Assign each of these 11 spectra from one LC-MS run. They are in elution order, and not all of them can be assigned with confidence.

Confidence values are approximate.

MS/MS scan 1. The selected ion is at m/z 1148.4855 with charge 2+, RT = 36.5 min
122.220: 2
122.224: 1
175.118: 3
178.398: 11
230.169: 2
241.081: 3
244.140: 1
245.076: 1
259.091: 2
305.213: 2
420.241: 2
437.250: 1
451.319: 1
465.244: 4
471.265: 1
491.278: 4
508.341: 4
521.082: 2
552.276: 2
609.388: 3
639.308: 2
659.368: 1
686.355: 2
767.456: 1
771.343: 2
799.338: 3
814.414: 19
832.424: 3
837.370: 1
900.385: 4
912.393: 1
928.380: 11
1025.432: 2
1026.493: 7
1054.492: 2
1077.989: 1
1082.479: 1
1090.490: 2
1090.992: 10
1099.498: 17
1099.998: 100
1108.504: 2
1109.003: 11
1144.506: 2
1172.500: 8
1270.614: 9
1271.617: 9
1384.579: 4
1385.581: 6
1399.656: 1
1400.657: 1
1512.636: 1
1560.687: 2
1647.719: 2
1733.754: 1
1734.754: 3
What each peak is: 175.118: y1 | 912.393: y8 | 465.244: b1 | 552.276: b2 | 639.308: b3 | 799.338: b4 | 928.380: b5 | 1025.432: b6 | 1172.500: b7 | 1384.579: b9 | 1512.636: b11 | 244.140: y2-H3PO4 | 471.265: y4-H3PO4 | 686.355: y6-H3PO4 | 814.414: y8-H3PO4 | 1026.493: y10-H3PO4 | 1270.614: y12-H3PO4 | 1399.656: y13-H3PO4 | 1733.754: y16-H3PO4 | 437.250: a1 | 771.343: a4 | 900.385: a5 | 1144.506: a7 | 1099.498: parent-H3PO4(2+) | 305.213: tag ion | 1271.617: y12-H3PO4 M+1 | 1385.581: b9 M+1 | 1400.657: y13-H3PO4 M+1
Candidates:
- [TMTpro]-C[Carbamidomethyl]SSC[Carbamidomethyl]EPFPDGATNNLS[Phospho]R (confidence 98%)
Intensity explained: 42% | Bonds covered: 10 of 16 | Protein: B-cell lymphoma/leukemia 10 (BCL10, O95999)

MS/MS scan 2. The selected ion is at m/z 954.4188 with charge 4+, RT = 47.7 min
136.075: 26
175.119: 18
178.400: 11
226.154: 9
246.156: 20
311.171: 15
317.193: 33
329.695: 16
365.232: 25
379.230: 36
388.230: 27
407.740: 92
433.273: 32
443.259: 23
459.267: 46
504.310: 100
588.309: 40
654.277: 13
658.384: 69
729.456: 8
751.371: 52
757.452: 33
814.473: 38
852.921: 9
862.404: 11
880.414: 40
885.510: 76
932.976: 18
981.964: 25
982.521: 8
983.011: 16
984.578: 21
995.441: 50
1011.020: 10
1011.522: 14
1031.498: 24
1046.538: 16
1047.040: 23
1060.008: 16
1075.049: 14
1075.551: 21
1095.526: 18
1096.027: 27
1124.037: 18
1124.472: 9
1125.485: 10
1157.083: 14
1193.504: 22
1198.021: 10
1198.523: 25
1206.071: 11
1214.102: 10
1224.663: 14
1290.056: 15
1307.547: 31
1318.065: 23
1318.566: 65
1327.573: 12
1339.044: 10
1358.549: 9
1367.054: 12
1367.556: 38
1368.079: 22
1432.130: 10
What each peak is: 175.119: y1 | 246.156: y2 | 317.193: y3 | 388.230: y4 | 459.267: y5 | 588.309: y6 | 751.371: y7 | 880.414: y8 | 995.441: y9 | 433.273: b1 | 504.310: b2 | 658.384: b4 | 757.452: b5 | 814.473: b6 | 885.510: b7 | 984.578: b8 | 852.921: b15(2+) | 981.964: b17(2+) | 1031.498: b18(2+) | 1060.008: b19(2+) | 1095.526: b20(2+) | 1124.037: b21(2+) | 862.404: y8-H2O | 1193.504: y11-H3PO4 | 1307.547: y12-H3PO4 | 654.277: y12-H3PO4(2+) | 1198.021: y22-H3PO4(2+) | 1367.054: y26-H3PO4(2+) | 1224.663: b12-H3PO4 | 932.976: b17-H3PO4(2+) | 1011.020: b19-H3PO4(2+) | 1046.538: b20-H3PO4(2+) | 1075.049: b21-H3PO4(2+) | 729.456: a5 | 311.171: int(PGVG) | 136.075: imm(Y) | 1011.522: b19-H3PO4(2+) M+1 | 1047.040: b20-H3PO4(2+) M+1 | 1075.551: b21-H3PO4(2+) M+1 | 1096.027: b20(2+) M+1 | 1198.523: y22-H3PO4(2+) M+1 | 1367.556: y26-H3PO4(2+) M+1
Candidates:
- [TMTpro]-QAPGVGAVGGGS[Phospho]PEREEVGAGYNS[Phospho]EDEYEAAAAR (confidence 99%)
Intensity explained: 72% | Bonds covered: 22 of 33 | Protein: OTU domain-containing protein 5 (OTUD5, Q96G74)

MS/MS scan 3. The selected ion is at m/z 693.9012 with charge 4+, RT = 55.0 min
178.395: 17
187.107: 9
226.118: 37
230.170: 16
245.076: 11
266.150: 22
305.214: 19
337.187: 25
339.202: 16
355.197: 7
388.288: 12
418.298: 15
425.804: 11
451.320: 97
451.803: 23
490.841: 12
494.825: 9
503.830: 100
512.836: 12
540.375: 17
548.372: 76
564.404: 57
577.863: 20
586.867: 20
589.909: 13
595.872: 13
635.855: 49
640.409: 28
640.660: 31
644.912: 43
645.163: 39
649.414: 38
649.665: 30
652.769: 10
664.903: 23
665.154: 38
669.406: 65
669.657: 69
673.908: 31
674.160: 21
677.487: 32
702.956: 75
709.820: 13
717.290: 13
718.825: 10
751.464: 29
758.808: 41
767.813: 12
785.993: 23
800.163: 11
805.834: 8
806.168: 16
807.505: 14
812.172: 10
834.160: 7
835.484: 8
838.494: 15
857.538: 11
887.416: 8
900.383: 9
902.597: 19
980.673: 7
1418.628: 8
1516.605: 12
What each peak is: 451.320: y1 | 548.372: y2 | 980.673: y3 | 490.841: y3(2+) | 540.375: y4(2+) | 589.909: y5(2+) | 702.956: y7(2+) | 418.298: b1 | 425.804: b2(2+) | 785.993: y9-H3PO4(2+) | 503.830: b4-H3PO4(2+) | 635.855: b6-H3PO4(2+) | 669.406: parent-H3PO4(4+) | 857.538: int(PEVVK[TMTpro]) | 305.214: tag ion | 669.657: parent-H3PO4(4+) M+1
Candidates:
- [TMTpro]-IK[TMTpro]SS[Phospho]PS[Phospho]PEVVK[TMTpro]PK[TMTpro] (confidence 90%)
- [TMTpro]-IK[TMTpro]S[Phospho]SPS[Phospho]PEVVK[TMTpro]PK[TMTpro] (confidence 5%)
Positional isomers that this scan does not fully resolve.
Intensity explained: 41% | Bonds covered: 8 of 12 | Protein: Probable JmjC domain-containing histone demethylation protein 2C (JMJD1C, Q15652)

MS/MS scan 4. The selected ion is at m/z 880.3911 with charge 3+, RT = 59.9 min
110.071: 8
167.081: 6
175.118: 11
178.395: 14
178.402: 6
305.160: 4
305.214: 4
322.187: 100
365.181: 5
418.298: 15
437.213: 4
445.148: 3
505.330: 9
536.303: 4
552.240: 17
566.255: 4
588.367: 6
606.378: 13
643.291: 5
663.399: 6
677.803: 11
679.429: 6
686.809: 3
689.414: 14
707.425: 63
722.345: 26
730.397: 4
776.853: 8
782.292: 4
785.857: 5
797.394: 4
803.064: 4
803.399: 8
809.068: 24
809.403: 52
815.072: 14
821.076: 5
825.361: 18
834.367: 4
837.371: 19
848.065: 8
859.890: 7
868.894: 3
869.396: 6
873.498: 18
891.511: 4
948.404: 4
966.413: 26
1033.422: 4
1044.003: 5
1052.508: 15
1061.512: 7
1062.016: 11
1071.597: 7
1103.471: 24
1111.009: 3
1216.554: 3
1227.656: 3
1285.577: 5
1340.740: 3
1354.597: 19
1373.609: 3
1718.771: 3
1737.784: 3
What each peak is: 175.118: y1 | 322.187: y2 | 437.213: y3 | 566.255: y4 | 722.345: y6 | 837.371: y7 | 966.413: y8 | 1103.471: y9 | 552.240: y9(2+) | 1216.554: y10 | 418.298: b1 | 505.330: b2 | 606.378: b3 | 707.425: b4 | 305.160: y2-NH3 | 948.404: y8-H2O | 1285.577: y11-H3PO4 | 643.291: y11-H3PO4(2+) | 686.809: y12-H3PO4(2+) | 785.857: y14-H3PO4(2+) | 588.367: b3-H2O | 689.414: b4-H2O | 873.498: b6-H3PO4 | 1071.597: b8-H3PO4 | 679.429: a4 | 110.071: imm(H) | 305.214: tag ion
Candidates:
- [TMTpro]-LSTTPS[Phospho]PTSS[Phospho]LHEDGVEDFR (confidence 80%)
- [TMTpro]-LSTTPSPT[Phospho]SS[Phospho]LHEDGVEDFR (confidence 10%)
Positional isomers that this scan does not fully resolve.
Protein: TOX high mobility group box family member 4 (TOX4, O94842)

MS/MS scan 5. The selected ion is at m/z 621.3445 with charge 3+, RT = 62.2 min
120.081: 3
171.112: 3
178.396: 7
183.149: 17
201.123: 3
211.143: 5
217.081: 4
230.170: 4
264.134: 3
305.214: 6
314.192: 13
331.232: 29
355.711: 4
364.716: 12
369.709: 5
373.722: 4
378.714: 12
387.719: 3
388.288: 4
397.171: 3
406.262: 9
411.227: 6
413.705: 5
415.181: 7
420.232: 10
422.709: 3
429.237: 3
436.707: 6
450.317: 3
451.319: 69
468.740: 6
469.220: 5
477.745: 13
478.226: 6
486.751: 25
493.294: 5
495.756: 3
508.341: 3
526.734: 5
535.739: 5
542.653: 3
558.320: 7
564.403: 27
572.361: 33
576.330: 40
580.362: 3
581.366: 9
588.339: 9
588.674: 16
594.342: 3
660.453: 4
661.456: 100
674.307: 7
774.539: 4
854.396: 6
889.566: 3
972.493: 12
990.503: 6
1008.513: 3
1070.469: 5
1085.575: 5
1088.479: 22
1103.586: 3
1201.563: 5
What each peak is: 451.319: y1 | 564.403: y2 | 661.456: y3 | 331.232: y3(2+) | 774.539: y4 | 889.566: y5 | 406.262: b1 | 493.294: b2 | 674.307: b3 | 1088.479: b7 | 1201.563: b8 | 576.330: b3-H3PO4 | 854.396: b5-H2O | 990.503: b7-H3PO4 | 1070.469: b7-H2O | 1103.586: b8-H3PO4 | 183.149: int(LP-CO) | 211.143: int(LP) | 217.081: int(TD) | 415.181: int(PTTD) | 305.214: tag ion
Candidates:
- [TMTpro]-TST[Phospho]PTTDLPIK[TMTpro] (confidence 95%)
Intensity explained: 56% | Bonds covered: 8 of 10 | Protein: DNA-binding protein SATB2 (SATB2, Q9UPW6)

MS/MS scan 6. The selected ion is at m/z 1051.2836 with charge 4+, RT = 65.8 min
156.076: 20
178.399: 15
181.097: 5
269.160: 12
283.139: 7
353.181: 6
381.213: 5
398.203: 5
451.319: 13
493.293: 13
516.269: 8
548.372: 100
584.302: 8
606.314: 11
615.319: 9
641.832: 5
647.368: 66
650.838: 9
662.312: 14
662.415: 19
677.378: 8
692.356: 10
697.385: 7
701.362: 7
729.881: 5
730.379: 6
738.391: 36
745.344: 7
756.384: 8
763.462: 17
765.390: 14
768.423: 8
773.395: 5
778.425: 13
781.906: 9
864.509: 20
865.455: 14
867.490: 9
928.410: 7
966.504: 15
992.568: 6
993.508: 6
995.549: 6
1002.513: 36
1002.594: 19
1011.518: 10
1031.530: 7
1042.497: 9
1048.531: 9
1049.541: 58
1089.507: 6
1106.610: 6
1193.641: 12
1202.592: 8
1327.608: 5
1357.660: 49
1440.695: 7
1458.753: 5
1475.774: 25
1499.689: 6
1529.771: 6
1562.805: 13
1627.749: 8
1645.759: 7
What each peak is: 451.319: y1 | 548.372: y2 | 662.415: y3 | 763.462: y4 | 864.509: y5 | 992.568: y6 | 1106.610: y7 | 1193.641: y8 | 1475.774: y11 | 738.391: y11(2+) | 1562.805: y12 | 781.906: y12(2+) | 493.293: b2 | 677.378: b4 | 778.425: b5 | 865.455: b6 | 966.504: b7 | 1645.759: b13 | 1458.753: y11-NH3 | 729.881: y11-NH3(2+) | 773.395: y12-NH3(2+) | 1049.541: b8-H3PO4 | 1327.608: b10-H2O | 1499.689: b12-H2O | 1627.749: b13-H2O | 283.139: int(PGQ) | 398.203: int(ATQP) | 584.302: int(PTSLGQ) | 730.379: y11-NH3(2+) M+1
Candidates:
- [TMTpro]-STPSTSTT[Phospho]PTATQPTSLGQLAVQSPGQSNQTTNPK[TMTpro] (confidence 95%)
Intensity explained: 51% | Bonds covered: 16 of 34 | Protein: Pogo transposable element with ZNF domain (POGZ, Q7Z3K3)

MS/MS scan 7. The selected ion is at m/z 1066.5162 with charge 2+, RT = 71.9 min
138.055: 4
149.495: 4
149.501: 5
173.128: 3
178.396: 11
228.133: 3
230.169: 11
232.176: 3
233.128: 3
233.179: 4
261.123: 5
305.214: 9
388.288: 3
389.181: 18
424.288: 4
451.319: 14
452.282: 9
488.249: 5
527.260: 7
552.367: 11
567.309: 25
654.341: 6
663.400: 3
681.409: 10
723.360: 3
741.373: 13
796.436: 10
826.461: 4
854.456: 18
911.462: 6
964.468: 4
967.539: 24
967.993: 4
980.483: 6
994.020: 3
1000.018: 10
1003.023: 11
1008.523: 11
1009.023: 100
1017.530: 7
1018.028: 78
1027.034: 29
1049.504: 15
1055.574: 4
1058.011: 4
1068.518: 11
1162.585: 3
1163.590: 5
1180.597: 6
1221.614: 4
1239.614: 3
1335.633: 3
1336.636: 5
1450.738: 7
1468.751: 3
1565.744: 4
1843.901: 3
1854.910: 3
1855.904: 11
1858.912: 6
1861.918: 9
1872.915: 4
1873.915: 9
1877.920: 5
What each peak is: 451.319: y1 | 552.367: y2 | 681.409: y3 | 796.436: y4 | 911.462: y5 | 452.282: b1 | 567.309: b2 | 654.341: b3 | 741.373: b4 | 854.456: b5 | 967.539: b6 | 663.400: y3-H2O | 980.483: y6-H3PO4 | 1180.597: y8-H3PO4 | 723.360: b4-H2O | 424.288: a1 | 826.461: a5 | 1017.530: parent-H3PO4(2+) | 1058.011: parent-NH3(2+) | 305.214: tag ion
Candidates:
- [TMTpro]-FDSSLLSS[Phospho]DDETK[TMTpro] (confidence 90%)
- [TMTpro]-FDSSLLS[Phospho]SDDETK[TMTpro] (confidence 5%)
Positional isomers that this scan does not fully resolve.
Intensity explained: 30% | Bonds covered: 11 of 12 | Protein: DNA excision repair protein ERCC-5 (ERCC5, P28715)

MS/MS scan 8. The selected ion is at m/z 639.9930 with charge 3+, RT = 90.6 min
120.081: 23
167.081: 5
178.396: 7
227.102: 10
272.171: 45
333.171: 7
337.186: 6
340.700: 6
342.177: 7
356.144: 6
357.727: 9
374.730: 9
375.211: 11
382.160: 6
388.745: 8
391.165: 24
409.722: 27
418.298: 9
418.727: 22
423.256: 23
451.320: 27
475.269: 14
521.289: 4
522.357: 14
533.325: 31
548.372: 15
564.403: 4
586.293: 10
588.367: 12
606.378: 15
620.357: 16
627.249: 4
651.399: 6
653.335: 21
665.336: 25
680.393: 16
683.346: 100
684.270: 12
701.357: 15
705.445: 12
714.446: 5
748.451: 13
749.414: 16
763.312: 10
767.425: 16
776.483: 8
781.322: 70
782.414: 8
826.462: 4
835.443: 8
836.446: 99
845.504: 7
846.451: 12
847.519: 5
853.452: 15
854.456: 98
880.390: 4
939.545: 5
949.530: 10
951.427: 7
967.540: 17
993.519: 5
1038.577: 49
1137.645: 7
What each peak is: 272.171: y2 | 627.249: y5 | 684.270: y6 | 781.322: y7 | 391.165: y7(2+) | 880.390: y8 | 951.427: y9 | 418.298: b1 | 533.325: b2 | 680.393: b3 | 767.425: b4 | 854.456: b5 | 967.540: b6 | 1038.577: b7 | 1137.645: b8 | 586.293: y6-H3PO4 | 683.346: y7-H3PO4 | 763.312: y7-H2O | 342.177: y7-H3PO4(2+) | 382.160: y7-H2O(2+) | 782.414: y8-H3PO4 | 853.452: y9-H3PO4 | 749.414: b4-H2O | 836.446: b5-H2O | 949.530: b6-H2O | 826.462: a5 | 939.545: a6 | 120.081: imm(F)
Candidates:
- [TMTpro]-IDFSSIAVPGTSS[Phospho]PR (confidence 90%)
- [TMTpro]-IDFSSIAVPGTS[Phospho]SPR (confidence 5%)
Positional isomers that this scan does not fully resolve.
Intensity explained: 63% | Bonds covered: 11 of 14 | Protein: Protein DDI1 homolog 2 (DDI2, Q5TDH0)

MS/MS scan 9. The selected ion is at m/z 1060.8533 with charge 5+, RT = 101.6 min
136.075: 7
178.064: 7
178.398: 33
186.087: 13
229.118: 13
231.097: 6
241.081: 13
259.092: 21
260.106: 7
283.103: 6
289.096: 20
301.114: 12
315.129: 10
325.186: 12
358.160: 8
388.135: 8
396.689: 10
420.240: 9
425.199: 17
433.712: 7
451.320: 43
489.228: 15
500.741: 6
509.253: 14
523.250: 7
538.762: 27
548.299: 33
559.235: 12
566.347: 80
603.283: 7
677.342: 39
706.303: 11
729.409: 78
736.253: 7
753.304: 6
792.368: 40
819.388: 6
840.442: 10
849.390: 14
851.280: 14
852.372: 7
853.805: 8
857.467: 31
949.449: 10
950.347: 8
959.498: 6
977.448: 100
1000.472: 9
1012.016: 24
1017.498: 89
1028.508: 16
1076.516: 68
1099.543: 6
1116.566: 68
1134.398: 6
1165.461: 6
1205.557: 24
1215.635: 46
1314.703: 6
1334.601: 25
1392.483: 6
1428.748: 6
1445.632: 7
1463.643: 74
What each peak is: 451.320: y1 | 566.347: y2 | 729.409: y3 | 857.467: y4 | 1017.498: y5 | 509.253: y5(2+) | 1116.566: y6 | 1215.635: y7 | 1314.703: y8 | 1428.748: y9 | 420.240: b1 | 548.299: b3 | 677.342: b4 | 792.368: b5 | 849.390: b6 | 977.448: b7 | 1076.516: b8 | 1205.557: b9 | 1334.601: b10 | 1463.643: b11 | 840.442: y4-NH3 | 1000.472: y5-NH3 | 500.741: y5-NH3(2+) | 1099.543: y6-NH3 | 1445.632: b11-H2O | 949.449: a7 | 186.087: int(GQ) | 229.118: int(VE) | 231.097: int(TE) | 241.081: int(EE-H2O) | 259.092: int(EE) | 260.106: int(VC[Carbamidomethyl]) | 289.096: int(C[Carbamidomethyl]Q) | 301.114: int(DGQ) | 315.129: int(EGQ) | 325.186: int(PLN) | 358.160: int(VEE) | 388.135: int(EEE) | 736.253: int(PLNS[Phospho]ED) | 136.075: imm(Y)
Candidates:
- [TMTpro]-DGAEDGQVEEEPLNS[Phospho]EDDVS[Phospho]DEEGQELFDTENVVVC[Carbamidomethyl]QYDK[TMTpro] (confidence 60%)
- [TMTpro]-DGAEDGQVEEEPLNS[Phospho]EDDVSDEEGQELFDT[Phospho]ENVVVC[Carbamidomethyl]QYDK[TMTpro] (confidence 15%)
- [TMTpro]-DGAEDGQVEEEPLNSEDDVS[Phospho]DEEGQELFDT[Phospho]ENVVVC[Carbamidomethyl]QYDK[TMTpro] (confidence 15%)
Positional isomers that this scan does not fully resolve.
Protein: Transcription initiation factor IIA subunit 1 (GTF2A1, P52655)

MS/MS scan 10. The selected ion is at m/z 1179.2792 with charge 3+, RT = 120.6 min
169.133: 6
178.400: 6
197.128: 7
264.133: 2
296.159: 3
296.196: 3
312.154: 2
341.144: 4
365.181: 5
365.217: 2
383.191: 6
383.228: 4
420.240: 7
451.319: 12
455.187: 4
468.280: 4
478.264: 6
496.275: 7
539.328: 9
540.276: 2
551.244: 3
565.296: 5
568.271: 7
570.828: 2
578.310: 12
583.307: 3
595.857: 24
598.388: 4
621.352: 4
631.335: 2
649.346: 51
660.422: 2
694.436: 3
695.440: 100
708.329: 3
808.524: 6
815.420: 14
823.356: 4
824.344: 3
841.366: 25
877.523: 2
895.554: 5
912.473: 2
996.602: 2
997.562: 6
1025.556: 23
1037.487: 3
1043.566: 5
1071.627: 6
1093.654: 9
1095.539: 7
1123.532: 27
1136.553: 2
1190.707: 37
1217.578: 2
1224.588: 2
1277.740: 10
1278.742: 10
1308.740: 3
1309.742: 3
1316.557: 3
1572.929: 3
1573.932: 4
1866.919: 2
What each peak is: 451.319: y1 | 598.388: y2 | 695.440: y3 | 808.524: y4 | 895.554: y5 | 996.602: y6 | 1093.654: y7 | 1190.707: y8 | 595.857: y8(2+) | 1277.740: y9 | 1572.929: y12 | 420.240: b1 | 578.310: b3 | 649.346: b4 | 1123.532: b8 | 631.335: b4-H2O | 815.420: b6-H3PO4 | 912.473: b7-H3PO4 | 1025.556: b8-H3PO4 | 621.352: a4 | 1095.539: a8 | 169.133: int(PV-CO) | 197.128: int(PV) | 296.159: int(PPT) | 296.196: int(PVV) | 312.154: int(DPV) | 341.144: int(PGAD) | 365.217: int(PIPG) | 383.191: int(ADPV) | 383.228: int(PVVS) | 455.187: int(PGADN) | 496.275: int(PPTSI) | 568.271: int(PGADNL) | 1278.742: y9 M+1 | 1573.932: y12 M+1
Candidates:
- [TMTpro]-DSAAPS[Phospho]PIPGADNLSADPVVSPPTSIPFK[TMTpro] (confidence 99%)
Intensity explained: 77% | Bonds covered: 14 of 28 | Protein: FK506-binding protein 15 (FKBP15, Q5T1M5)

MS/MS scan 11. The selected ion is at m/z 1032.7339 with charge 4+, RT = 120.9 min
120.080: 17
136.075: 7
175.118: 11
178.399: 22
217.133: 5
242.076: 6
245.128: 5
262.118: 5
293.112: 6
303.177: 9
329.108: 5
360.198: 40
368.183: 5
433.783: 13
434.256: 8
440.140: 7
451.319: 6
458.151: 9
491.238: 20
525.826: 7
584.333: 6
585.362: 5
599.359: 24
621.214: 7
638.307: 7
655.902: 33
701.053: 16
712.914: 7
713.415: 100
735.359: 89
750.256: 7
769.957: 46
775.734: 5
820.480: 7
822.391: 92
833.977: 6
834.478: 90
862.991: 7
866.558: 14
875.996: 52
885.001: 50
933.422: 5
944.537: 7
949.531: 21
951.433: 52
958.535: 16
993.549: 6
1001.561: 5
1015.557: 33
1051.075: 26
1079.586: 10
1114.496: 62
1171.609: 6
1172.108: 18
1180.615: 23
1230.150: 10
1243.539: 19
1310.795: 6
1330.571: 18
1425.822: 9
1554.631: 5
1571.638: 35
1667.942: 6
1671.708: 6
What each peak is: 175.118: y1 | 303.177: y3 | 360.198: y4 | 491.238: y5 | 638.307: y6 | 735.359: y7 | 368.183: y7(2+) | 822.391: y8 | 951.433: y9 | 1114.496: y10 | 1243.539: y11 | 1330.571: y12 | 434.256: b1 | 866.558: b2 | 433.783: b2(2+) | 525.826: b4(2+) | 599.359: b5(2+) | 1310.795: b6 | 655.902: b6(2+) | 1425.822: b7 | 713.415: b7(2+) | 769.957: b8(2+) | 1667.942: b9 | 834.478: b9(2+) | 885.001: b10(2+) | 958.535: b11(2+) | 1015.557: b12(2+) | 1051.075: b13(2+) | 1079.586: b14(2+) | 1180.615: b16(2+) | 1230.150: b17(2+) | 933.422: y9-H2O | 1571.638: y15-H3PO4 | 875.996: b10-H2O(2+) | 949.531: b11-H2O(2+) | 1171.609: b16-H2O(2+) | 1172.108: b16-NH3(2+) | 217.133: int(PF-CO) | 245.128: int(PF) | 262.118: int(FN) | 293.112: int(EY) | 120.080: imm(F) | 136.075: imm(Y)
Candidates:
- [TMTpro]-EK[TMTpro]PSFIDLETFNAGSDVGS[Phospho]DSEYESPFMGGAR (confidence 95%)
Intensity explained: 88% | Bonds covered: 26 of 31 | Protein: Zinc transporter ZIP3 (SLC39A3, Q9BRY0)

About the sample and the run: Source organism: Homo sapiens. Experimental condition: extract: phosphopeptide enrichment (Fe-NTA). Enzyme: trypsin. Instrument: Orbitrap Fusion Lumos (fragmentation by HCD).